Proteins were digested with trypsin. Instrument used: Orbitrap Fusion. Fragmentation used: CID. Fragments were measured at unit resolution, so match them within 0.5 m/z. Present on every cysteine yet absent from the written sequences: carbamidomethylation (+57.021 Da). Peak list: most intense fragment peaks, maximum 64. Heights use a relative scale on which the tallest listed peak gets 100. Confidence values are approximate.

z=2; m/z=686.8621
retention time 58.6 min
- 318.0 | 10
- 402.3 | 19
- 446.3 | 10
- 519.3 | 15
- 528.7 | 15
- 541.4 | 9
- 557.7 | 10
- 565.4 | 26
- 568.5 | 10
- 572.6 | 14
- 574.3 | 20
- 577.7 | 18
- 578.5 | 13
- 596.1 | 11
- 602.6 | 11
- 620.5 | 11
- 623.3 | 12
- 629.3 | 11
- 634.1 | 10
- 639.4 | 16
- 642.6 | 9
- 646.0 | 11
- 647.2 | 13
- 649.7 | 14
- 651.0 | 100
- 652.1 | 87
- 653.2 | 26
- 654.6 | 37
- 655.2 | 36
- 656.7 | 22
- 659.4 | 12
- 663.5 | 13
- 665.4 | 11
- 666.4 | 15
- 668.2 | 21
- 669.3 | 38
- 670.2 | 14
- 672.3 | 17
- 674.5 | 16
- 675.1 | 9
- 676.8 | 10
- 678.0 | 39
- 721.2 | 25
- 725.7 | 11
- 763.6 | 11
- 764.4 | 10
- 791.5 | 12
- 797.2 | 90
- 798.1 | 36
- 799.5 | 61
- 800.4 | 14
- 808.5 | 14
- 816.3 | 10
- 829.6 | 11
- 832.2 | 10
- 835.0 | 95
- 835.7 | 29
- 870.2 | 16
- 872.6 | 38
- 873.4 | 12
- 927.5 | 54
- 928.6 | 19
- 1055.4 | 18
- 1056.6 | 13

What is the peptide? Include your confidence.
AFVQQFSYNLR
Assignment confidence: secure

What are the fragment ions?
402.3 [y_3], 446.3 [b_4], 565.4 [y_4], 574.3 [b_5], 678.0 [parent-H2O(2+)], 721.2 [b_6], 791.5 [b_7-NH3], 799.5 [y_6], 800.4 [y_6 iso1], 808.5 [b_7], 927.5 [y_7], 928.6 [y_7 iso1], 1055.4 [y_8], 1056.6 [y_8 iso1]

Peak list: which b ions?
b4, b5, b6 and b7.

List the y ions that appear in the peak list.
y3, y4, y6, y7 and y8.

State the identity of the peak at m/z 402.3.
The signal at m/z 402.3 is annotated y_3: the last 3 residues (NLR), charge 1+.